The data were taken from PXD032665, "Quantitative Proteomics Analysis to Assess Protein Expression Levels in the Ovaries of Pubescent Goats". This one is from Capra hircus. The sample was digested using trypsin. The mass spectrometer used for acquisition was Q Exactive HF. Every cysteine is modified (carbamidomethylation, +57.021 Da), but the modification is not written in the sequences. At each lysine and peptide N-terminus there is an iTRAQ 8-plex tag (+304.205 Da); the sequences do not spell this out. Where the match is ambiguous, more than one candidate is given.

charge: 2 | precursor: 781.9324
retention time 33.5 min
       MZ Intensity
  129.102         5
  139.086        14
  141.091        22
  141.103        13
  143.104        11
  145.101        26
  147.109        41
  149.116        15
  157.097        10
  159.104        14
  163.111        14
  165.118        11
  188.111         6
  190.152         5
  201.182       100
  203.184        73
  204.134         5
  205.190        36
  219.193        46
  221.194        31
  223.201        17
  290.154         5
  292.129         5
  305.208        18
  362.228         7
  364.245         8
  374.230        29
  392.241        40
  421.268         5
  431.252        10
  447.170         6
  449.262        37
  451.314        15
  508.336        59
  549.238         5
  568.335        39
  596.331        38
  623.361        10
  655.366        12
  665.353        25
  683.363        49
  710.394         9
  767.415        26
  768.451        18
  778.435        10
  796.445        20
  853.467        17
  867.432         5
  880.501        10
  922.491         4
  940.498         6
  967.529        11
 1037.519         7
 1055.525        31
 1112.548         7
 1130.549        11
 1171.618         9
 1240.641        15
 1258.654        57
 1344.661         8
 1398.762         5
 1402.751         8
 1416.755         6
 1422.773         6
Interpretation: SGFSLGSDGK
Confidence in the match: 99%
Monoisotopic mass: 1561.8561 Da
Precursor error: -3.8 ppm
Backbone bonds with an ion: 9 of 9
Observed mass: 1561.850 Da
Order not shown by the fragments: none
Assigned peaks: 451.314: y1, 508.336: y2, 623.361: y3, 710.394: y4, 767.415: y5, 880.501: y6, 967.529: y7, 1171.618: y9, 392.241: b1, 449.262: b2, 596.331: b3, 683.363: b4, 796.445: b5, 853.467: b6, 940.498: b7, 1055.525: b8, 1112.548: b9, 431.252: b2-H2O, 665.353: b4-H2O, 778.435: b5-H2O, 922.491: b7-H2O, 1037.519: b8-H2O, 364.245: a1, 421.268: a2, 568.335: a3, 655.366: a4, 768.451: a5, 292.129: internal GFS, 305.208: tag ion